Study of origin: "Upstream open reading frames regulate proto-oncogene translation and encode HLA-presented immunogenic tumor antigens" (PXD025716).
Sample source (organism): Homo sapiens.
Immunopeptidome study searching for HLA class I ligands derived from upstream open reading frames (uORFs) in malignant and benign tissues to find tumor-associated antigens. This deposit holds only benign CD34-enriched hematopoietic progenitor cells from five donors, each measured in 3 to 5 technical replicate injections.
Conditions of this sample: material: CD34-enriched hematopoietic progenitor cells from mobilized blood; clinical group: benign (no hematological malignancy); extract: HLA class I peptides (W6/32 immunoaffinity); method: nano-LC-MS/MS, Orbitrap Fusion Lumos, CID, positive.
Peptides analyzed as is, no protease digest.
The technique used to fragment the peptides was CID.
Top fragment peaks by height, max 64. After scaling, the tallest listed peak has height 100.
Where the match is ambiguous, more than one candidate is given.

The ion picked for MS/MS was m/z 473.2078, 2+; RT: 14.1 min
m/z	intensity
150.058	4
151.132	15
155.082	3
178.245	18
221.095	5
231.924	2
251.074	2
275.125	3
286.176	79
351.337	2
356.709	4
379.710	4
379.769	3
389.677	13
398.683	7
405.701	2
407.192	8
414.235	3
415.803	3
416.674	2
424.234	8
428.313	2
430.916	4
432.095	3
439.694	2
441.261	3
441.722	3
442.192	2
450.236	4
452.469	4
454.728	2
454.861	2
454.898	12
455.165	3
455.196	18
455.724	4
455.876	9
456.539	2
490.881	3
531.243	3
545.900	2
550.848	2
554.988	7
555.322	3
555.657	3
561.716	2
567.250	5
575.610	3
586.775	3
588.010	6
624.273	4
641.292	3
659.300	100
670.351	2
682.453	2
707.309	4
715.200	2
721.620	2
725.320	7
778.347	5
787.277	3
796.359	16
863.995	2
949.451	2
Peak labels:
y1 +M 150.058
y2 +A 221.095
b5 567.250
b6 +G 624.273
b7 +T 725.320
b8 +A 796.359
b8^2 398.683
b5-H2O^2 275.125
b7-H2O 707.309
b8-H2O 778.347
b8-H2O^2 389.677
Shortlist:
1. EHTQAGTAM, 0.98
Mods: none | Monoisotopic mass: 944.4022 Da | Precursor mass error: -1.2 ppm | Bond coverage: 4 of 8 | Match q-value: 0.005 | From protein: Polycomb group protein ASXL1 (ASXL1, Q8IXJ9) | Position in protein: 705-713 | Organism: Homo sapiens | Residues the ladder does not order: E1-A5